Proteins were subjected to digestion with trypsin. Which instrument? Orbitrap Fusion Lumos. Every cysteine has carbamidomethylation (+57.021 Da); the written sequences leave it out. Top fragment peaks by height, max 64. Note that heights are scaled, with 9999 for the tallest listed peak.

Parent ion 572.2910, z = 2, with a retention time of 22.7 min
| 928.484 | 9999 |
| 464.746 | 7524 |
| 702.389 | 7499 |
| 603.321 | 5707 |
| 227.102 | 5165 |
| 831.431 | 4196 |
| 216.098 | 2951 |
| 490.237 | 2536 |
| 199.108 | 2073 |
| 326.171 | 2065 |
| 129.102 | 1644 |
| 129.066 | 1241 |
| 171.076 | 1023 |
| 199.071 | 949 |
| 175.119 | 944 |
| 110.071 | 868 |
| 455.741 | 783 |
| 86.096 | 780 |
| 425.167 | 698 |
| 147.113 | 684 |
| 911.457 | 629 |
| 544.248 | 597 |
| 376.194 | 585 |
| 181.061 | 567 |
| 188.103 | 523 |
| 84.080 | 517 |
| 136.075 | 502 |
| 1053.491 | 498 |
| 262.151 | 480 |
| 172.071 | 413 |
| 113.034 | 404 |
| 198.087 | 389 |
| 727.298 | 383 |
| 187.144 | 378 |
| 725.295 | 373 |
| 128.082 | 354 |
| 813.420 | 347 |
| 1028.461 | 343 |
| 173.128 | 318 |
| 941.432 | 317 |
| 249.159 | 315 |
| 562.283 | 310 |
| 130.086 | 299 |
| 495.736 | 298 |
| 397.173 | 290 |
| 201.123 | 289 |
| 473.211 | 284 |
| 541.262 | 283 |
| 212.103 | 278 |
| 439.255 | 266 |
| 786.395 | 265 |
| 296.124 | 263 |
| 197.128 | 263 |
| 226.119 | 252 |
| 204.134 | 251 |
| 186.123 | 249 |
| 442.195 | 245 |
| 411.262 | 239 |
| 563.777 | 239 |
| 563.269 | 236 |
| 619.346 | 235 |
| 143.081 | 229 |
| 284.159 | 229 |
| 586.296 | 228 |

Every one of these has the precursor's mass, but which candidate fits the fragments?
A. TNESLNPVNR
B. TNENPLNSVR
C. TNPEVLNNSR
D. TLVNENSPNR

TNPEVLNNSR, option C. The matched b and y ions number 4 for A, 4 for B, 12 for C and 1 for D.

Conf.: near certain
Matched peaks: {"Imm-L/I": 86.096, "y1": 175.119, "a2": 188.103, "b2-H2O": 198.087, "b2-NH3": 199.071, "internal PE-CO": 199.108, "internal NP": 212.103, "b2": 216.098, "internal PE": 227.102, "y2": 262.151, "b3-NH3": 296.124, "internal PEV": 326.171, "y3": 376.194, "b4-NH3": 425.167, "internal PEVL": 439.255, "b4": 442.195, "y8-H2O++": 455.741, "y8++": 464.746, "y4-NH3": 473.211, "y4": 490.237, "b5": 541.262, "precursor-NH3++": 563.777, "y5-NH3": 586.296, "y5": 603.321, "y6": 702.389, "y7-H2O": 813.420, "y7": 831.431, "y8-NH3": 911.457, "y8": 928.484}